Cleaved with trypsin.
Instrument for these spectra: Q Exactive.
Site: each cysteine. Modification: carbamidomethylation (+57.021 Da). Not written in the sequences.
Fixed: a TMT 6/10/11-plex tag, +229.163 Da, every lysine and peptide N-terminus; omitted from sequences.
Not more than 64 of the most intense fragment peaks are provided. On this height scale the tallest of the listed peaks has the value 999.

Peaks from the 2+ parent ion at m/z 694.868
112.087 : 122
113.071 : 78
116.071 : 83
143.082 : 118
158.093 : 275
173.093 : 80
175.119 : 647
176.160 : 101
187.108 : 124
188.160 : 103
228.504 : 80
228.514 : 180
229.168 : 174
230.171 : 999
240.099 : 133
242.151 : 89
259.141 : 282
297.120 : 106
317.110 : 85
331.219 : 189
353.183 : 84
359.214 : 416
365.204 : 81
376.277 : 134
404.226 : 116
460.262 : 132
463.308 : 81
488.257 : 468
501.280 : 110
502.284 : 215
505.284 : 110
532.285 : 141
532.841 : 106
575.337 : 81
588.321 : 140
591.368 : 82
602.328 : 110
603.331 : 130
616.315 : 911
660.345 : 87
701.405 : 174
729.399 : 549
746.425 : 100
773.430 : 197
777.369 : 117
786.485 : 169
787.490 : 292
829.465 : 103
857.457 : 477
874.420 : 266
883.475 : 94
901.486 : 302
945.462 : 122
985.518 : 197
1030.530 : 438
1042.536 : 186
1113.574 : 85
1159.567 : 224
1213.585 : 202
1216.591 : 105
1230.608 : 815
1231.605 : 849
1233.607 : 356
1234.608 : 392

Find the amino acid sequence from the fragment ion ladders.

Given a precursor m/z of 694.868 and a charge of 2+, the neutral mass equals 1387.721 Da.

For the y series, read from the C-terminus and start from water plus a proton (19.018):
y1 175.119: +156.101 = R
y? 404.226: +229.107 = possibly Q + T (order not shown)
y? 532.285: +128.059 = Q
y? 660.345: +128.060 = Q
y? 773.430: +113.085 = L/I
y? 901.486: +128.056 = Q
y? 1030.530: +129.044 = E
Gap from the last y ion to MH+: 358.20 = E with the terminal +229.16

b ladder from the N-terminus, baseline proton = 1.007:
b1 359.214: +358.207 = E with the terminal +229.16
b2 488.257: +129.043 = E
b3 616.315: +128.058 = Q
b4 729.399: +113.084 = L/I
b5 857.457: +128.058 = Q
b6 985.518: +128.061 = Q
b7 1042.536: +57.018 = G
b8 1113.574: +71.038 = A
Mass difference, last b ion to MH+ minus H2O: 257.14 = possibly R + T (order not shown)

Between the cleavages of b 1113.574 and y 175.119, by the precursor mass: 101.04 = T

The peptide EEQLQQGATR is the match, with a theoretical mass of 1387.726 Da. The steps do not tell L from I, so the letters chosen there are not shown by the ladders.

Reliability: 0.99
Labelled peaks:
  112.087 Imm-R-NH3
  158.093 y1-NH3
  173.093 internal AT
  175.119 y1
  230.171 intact tag
  242.151 internal QL
  259.141 y2-NH3
  331.219 a1
  359.214 b1
  404.226 y4
  460.262 a2
  488.257 b2
  532.285 y5
  588.321 a3
  616.315 b3
  660.345 y6
  701.405 a4
  729.399 b4
  773.430 y7
  829.465 a5
  857.457 b5
  883.475 y8-H2O
  901.486 y8
  985.518 b6
  1030.530 y9
  1042.536 b7
  1113.574 b8